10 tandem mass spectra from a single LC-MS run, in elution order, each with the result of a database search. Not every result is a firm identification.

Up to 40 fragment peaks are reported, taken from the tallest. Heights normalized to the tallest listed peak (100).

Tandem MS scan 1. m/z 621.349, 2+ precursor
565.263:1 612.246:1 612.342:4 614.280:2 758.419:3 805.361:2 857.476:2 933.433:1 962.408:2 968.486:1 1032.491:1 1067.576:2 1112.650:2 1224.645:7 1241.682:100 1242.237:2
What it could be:
- ERVVQQEVVR (90%)
Modifications: none | Molecular formula: C52H92N18O17 | Calculated monoisotopic mass: 1240.6888 Da | Bond coverage: 5 of 9 | Species: Homo sapiens | Stretches of unproven order: R2-V3, Q6-V9
Matched peaks: 612.342 = b5 | 758.419 = y6 | 857.476 = y7 | 1067.576 = b9 | 1112.650 = y9 | 1241.682 = precursor

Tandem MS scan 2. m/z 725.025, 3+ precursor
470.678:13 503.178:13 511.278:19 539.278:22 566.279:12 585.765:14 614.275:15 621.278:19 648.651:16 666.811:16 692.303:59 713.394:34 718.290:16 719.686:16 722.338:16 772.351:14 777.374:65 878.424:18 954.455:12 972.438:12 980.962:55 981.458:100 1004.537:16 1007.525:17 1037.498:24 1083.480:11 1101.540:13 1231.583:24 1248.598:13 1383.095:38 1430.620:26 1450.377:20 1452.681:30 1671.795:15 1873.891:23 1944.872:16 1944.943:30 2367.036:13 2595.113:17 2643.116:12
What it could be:
- VLSTTKPFEYETPEM[+15.9949]EKK (90%)
Modifications: oxidation on M15 | Molecular formula: C97H153N21O33S | Calculated monoisotopic mass: 2172.0660 Da | Bond coverage: 8 of 17 | Species: Homo sapiens | Stretches of unproven order: P7-E9, Y10-E11, P13-K18
Matched peaks: 503.178 = int PEM[+15.9949]E | 585.765 = y9^2 | 772.351 = y12^2 | 777.374 = y6 | 878.424 = y7 | 972.438 = y16-NH3^2 | 980.962 = y16^2 | 981.458 = y16^2 13C | 1037.498 = y17^2 | 1671.795 = y13 | 1873.891 = y15

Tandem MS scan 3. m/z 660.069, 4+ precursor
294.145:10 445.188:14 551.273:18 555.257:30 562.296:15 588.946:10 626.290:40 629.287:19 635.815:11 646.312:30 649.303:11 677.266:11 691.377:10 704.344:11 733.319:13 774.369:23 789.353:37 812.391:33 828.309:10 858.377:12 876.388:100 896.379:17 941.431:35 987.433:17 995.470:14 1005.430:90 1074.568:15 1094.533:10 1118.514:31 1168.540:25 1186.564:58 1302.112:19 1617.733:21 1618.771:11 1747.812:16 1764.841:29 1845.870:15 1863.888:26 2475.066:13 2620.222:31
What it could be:
- KGEKEQQEAIEHIDEVQNEIDR (60%)
- anything else (40%)
Matched peaks: 588.946 = b15^3 | 629.287 = y5-NH3 | 635.815 = b11^2 | 646.312 = y5 | 704.344 = b12^2 | 774.369 = y6 | 1618.771 = b14-NH3 | 1747.812 = b15-NH3 | 1764.841 = b15 | 1845.870 = b16-H2O | 1863.888 = b16

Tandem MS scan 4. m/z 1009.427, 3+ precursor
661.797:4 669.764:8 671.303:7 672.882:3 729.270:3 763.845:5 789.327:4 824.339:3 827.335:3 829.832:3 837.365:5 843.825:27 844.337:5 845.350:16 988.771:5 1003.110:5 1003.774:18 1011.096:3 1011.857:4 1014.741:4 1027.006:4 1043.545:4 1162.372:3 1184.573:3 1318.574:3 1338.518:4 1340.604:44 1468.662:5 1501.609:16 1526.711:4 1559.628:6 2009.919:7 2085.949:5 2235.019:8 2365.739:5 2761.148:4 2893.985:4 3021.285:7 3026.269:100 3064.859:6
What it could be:
- M[+15.9949]NEEM[+15.9949]RESEGLYGQPGDETYQDIFR (60%)
- anything else (40%)
Matched peaks: 661.797 = y11-H2O^2 | 669.764 = b11^2 | 1318.574 = y22^2 | 1338.518 = b11 | 1340.604 = y11 | 1468.662 = y12 | 3026.269 = precursor

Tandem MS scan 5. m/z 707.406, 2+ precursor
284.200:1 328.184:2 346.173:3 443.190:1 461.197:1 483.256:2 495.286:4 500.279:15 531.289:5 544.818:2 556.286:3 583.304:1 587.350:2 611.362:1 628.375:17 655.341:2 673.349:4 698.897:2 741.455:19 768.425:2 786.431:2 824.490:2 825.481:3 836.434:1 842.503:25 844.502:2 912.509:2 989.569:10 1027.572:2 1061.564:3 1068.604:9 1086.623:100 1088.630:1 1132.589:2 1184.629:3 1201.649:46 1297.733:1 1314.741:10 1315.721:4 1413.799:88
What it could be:
- VLDPFTIKPLDR (99%)
Modifications: none | Molecular formula: C66H108N16O18 | Calculated monoisotopic mass: 1412.8028 Da | Bond coverage: 8 of 11 | Species: Homo sapiens | Stretches of unproven order: P9-R12
Matched peaks: 328.184 = b3 | 346.173 = int PFT | 461.197 = int DPFT | 483.256 = y4-NH3 | 495.286 = y8^2 | 500.279 = y4 | 587.350 = int PFTIK | 628.375 = y5 | 655.341 = b6-H2O | 673.349 = b6 | 741.455 = y6 | 768.425 = b7-H2O | 786.431 = b7 | 824.490 = y7-H2O | 825.481 = y7-NH3 | 842.503 = y7 | 989.569 = y8 | 1068.604 = y9-H2O | 1086.623 = y9 | 1184.629 = y10-NH3 | 1201.649 = y10 | 1314.741 = y11 | 1413.799 = precursor

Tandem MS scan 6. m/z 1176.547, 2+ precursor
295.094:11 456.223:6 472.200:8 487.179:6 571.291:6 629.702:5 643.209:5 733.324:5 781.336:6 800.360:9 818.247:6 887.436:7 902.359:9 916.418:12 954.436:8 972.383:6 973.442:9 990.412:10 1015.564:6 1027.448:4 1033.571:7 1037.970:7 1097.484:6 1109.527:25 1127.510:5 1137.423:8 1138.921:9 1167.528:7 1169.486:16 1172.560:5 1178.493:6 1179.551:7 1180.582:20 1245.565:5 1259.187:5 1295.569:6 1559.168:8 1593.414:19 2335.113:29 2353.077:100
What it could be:
- DSQNPLLM[+15.9949]WAAPDPATGQNGPR (60%)
- anything else (40%)
Matched peaks: 571.291 = y5 | 1109.527 = y11 | 1167.528 = precursor-H2O^2 | 1172.560 = b10 | 1180.582 = y12

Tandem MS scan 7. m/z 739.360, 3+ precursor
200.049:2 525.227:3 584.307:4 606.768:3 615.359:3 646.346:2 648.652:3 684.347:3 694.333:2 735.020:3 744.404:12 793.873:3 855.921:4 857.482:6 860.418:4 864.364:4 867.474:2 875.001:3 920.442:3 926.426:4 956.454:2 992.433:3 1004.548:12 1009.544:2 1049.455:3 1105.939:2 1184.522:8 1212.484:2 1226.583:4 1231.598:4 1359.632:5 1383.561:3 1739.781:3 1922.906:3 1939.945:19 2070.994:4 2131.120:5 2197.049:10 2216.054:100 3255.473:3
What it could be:
- FETLEEDANYFLQMIGAPK (90%)
- FETEKNNGAGYFLEHLAFK isolated at M+1 (10%)
Another sequence also explains some of the peaks.
Modifications: none | Molecular formula: C101H150N22O32S | Calculated monoisotopic mass: 2215.0507 Da | Bond coverage: 6 of 18 | Species: Homo sapiens | Stretches of unproven order: F1-E2, T3-D7, A8-N9, Q13-K19
Matched peaks under the best match: 584.307 = y10^2 | 744.404 = y7 | 857.482 = y8 | 864.364 = b7 | 1004.548 = y9 | 1049.455 = b9 | 1212.484 = b10 | 1922.906 = y17-NH3 | 1939.945 = y17 | 2216.054 = precursor

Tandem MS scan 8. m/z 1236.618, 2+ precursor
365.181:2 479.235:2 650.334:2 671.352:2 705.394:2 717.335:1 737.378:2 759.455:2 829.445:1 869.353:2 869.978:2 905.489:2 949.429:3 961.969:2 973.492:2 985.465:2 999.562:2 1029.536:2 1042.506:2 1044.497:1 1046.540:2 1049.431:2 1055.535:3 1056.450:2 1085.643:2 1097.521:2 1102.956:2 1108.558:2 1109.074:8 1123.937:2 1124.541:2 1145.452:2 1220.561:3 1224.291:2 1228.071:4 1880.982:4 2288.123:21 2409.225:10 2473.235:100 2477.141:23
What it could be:
- LAPANGM[+15.9949]PTGENVISVAELINAM[+15.9949]K (60%)
- anything else (40%)
Matched peaks: 365.181 = y3 | 479.235 = y4 | 705.394 = y6 | 905.489 = y8 | 2288.123 = y22

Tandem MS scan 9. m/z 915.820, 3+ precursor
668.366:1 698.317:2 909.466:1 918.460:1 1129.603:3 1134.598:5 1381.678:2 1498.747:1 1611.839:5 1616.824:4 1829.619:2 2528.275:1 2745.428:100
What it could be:
- RSPDVLKDFAPGSQLPILLYDSDAK (60%)
- anything else (40%)
Matched peaks: 668.366 = b6 | 909.466 = y17-NH3^2 | 1129.603 = b10 | 1134.598 = y10 | 1498.747 = b14 | 1611.839 = b15 | 1616.824 = y15 | 2528.275 = b23 | 2745.428 = precursor

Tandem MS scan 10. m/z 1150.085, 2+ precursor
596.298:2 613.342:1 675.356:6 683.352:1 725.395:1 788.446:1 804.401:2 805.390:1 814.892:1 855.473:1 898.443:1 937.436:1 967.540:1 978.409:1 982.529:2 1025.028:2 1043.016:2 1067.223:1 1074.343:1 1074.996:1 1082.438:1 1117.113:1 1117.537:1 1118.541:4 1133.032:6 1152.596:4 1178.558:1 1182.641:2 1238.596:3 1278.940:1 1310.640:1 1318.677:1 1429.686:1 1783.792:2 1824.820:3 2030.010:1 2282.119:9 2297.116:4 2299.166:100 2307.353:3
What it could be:
- QAALSAALQQSLQNAESWINR (90%)
Modifications: none | Molecular formula: C98H159N31O33 | Calculated monoisotopic mass: 2298.1717 Da | Bond coverage: 4 of 20 | Species: Homo sapiens | Stretches of unproven order: Q1-Q10, S11-L12, Q13-A15, S17-R21
Matched peaks: 596.298 = b7-NH3 | 675.356 = y5 | 804.401 = y6 | 982.529 = b10 | 1117.537 = y9 | 1182.641 = b12 | 2299.166 = precursor

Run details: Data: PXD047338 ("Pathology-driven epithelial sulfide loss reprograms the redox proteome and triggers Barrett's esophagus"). Sample from Homo sapiens. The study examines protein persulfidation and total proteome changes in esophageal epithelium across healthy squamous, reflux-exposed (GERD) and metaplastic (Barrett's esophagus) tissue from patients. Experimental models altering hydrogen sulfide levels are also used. Recorded for this sample: material: esophageal biopsy. Enzymatic digestion was performed using trypsin. The spectra were recorded on timsTOF Pro 2.